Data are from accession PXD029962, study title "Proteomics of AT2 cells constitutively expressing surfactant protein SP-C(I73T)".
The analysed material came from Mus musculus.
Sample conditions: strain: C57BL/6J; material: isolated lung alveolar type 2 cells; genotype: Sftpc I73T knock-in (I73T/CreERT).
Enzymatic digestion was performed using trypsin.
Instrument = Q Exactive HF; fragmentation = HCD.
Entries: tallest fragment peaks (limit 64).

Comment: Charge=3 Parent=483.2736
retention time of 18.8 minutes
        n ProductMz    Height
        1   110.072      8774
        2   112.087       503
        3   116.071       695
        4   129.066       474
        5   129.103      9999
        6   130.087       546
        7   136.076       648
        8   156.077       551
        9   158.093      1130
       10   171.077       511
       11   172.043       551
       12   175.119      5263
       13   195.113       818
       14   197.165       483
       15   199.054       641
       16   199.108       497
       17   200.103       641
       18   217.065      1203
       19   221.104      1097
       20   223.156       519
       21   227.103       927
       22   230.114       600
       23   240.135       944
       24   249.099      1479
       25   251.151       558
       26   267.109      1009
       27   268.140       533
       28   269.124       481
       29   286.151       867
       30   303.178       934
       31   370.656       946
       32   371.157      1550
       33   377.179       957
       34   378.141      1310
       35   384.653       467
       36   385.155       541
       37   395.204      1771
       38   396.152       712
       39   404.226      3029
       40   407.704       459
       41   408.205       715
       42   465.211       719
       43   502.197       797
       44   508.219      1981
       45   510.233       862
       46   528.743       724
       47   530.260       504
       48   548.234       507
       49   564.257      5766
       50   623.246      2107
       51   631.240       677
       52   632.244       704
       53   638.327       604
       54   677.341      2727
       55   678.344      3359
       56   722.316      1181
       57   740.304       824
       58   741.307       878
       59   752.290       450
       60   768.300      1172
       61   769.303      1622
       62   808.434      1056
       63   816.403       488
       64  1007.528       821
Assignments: 175.119 (y_1) | 395.204 (y_3) | 158.093 (y_1-17) | 808.434 (y_7) | 510.233 (y_4) | 1007.528 (y_9) | 136.076 (imm Y) | 638.327 (y_5) | 112.087 (imm R-17)
Ranked matches:
1. KIAQAQGLKDGYR, probability 90%
Modifications: none
Chemical formula: C63H106N20O19
Calculated mass: 1446.7943 Da
Precursor mass error: +3.2 ppm
Explained intensity: 15%
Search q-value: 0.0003
Source protein: Adenosine 5'-monophosphoramidase HINT2 (Hint2, Q9D0S9)
Measured neutral mass: 1446.799 Da
Order taken from the database: K1-Q4, A5-Q6, G7-L8, G11-Y12